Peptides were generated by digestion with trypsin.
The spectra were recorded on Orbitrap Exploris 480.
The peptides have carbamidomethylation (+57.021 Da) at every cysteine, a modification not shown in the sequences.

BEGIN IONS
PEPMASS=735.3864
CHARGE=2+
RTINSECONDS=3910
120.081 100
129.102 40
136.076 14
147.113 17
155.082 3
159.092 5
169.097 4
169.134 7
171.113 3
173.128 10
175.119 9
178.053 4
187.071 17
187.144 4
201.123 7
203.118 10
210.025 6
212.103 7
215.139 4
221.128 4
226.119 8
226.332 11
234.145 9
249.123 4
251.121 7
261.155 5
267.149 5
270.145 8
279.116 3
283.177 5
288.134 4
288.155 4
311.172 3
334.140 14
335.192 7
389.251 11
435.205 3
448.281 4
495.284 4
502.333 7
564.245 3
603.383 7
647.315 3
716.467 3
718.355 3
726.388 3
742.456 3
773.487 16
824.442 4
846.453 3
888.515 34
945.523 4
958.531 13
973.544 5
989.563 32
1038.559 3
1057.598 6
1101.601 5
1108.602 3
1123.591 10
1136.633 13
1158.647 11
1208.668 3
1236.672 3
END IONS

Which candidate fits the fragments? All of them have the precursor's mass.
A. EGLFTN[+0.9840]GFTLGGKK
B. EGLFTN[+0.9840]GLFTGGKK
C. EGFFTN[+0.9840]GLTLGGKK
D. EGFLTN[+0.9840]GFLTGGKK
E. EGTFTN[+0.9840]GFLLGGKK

Answer: C
Match counts for b and y ions: 5 for A, 3 for B, 12 for C, 6 for D and 4 for E.

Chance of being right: 99%
Fragment assignments:
* 147.113 = y1
* 389.251 = y4
* 502.333 = y5
* 603.383 = y6
* 716.467 = y7
* 773.487 = y8
* 888.515 = y9
* 989.563 = y10
* 495.284 = y10++
* 1136.633 = y11
* 187.071 = b2
* 334.140 = b3
* 129.102 = y1-H2O
* 564.245 = b5-H2O
* 171.113 = internal GL
* 187.144 = internal LT-CO
* 215.139 = internal LT
* 221.128 = internal FT-CO
* 249.123 = internal FT
* 120.081 = imm. F